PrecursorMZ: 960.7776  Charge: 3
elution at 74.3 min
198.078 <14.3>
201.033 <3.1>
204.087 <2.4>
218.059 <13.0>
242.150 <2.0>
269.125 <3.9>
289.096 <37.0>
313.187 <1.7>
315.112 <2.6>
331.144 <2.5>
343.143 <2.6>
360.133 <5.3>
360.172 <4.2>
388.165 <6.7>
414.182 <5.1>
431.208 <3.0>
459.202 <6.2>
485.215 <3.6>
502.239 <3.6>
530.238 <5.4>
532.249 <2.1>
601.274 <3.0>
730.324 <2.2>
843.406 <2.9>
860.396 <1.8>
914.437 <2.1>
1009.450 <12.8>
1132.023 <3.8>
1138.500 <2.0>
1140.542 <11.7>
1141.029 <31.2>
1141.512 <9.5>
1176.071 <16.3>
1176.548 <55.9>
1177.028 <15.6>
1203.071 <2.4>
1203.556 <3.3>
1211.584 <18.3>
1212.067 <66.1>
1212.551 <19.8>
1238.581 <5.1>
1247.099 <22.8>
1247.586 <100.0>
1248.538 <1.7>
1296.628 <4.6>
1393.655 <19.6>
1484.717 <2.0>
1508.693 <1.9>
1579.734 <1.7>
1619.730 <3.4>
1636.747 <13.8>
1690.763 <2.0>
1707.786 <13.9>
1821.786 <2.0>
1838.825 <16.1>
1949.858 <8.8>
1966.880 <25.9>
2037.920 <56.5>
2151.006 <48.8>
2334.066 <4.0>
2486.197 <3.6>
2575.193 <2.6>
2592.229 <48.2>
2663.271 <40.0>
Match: GC[+57.0215]AVAAAELAQMAGADRVEGC[+57.0215]LFGNGER
Certainty: very high, 99%
PTMs: carbamidomethylation on C2 and carbamidomethylation on C21
Monoisotopic mass: 2879.3113 Da
Matched intensity: 57%
Backbone bonds with an ion: 19 of 27
Protein match: 2-isopropylmalate synthase (SMACR_05453, A0A8S8ZLV2)
Protein positions: 256-283
Residues the ladder does not order: G1-C2, R17-V18, G20-F23, N25-R28
What each peak is: {"b2": 218.059, "internal AVA": 242.150, "b3": 289.096, "internal LAQ": 313.187, "internal C[+57.0215]AV": 331.144, "a4": 360.172, "b4": 388.165, "a5": 431.208, "b5": 459.202, "b6": 530.238, "y5": 532.249, "b7": 601.274, "b8": 730.324, "b9": 843.406, "b10": 914.437, "y9": 1009.450, "y21-NH3++": 1132.023, "y10": 1138.500, "y21++": 1140.542, "y23-NH3++": 1203.071, "b24++": 1203.556, "y23++": 1211.584, "y24-NH3++": 1238.581, "y24++": 1247.099, "y25++": 1296.628, "y12": 1393.655, "y13": 1508.693, "y14": 1579.734, "y15-NH3": 1619.730, "y15": 1636.747, "y16-NH3": 1690.763, "y16": 1707.786, "y17-NH3": 1821.786, "y17": 1838.825, "y18-NH3": 1949.858, "y18": 1966.880, "y19": 2037.920, "y20": 2151.006, "y22-NH3": 2334.066, "y25-NH3": 2575.193, "y25": 2592.229, "y26": 2663.271}

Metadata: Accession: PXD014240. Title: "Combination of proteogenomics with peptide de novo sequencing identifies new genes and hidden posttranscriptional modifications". The sample comes from Sordaria macrospora. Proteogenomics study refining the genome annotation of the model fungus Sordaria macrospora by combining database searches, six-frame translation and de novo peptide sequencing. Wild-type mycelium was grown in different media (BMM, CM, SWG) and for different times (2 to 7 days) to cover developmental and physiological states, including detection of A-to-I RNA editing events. Recorded for this sample: strain: R19027 (wild type); genotype: wild type; genome: PRJNA391581; material: mycelium; time: 7 days; medium: BMM liquid medium; method: trypsin digestion, pH 8. enzyme=trypsin.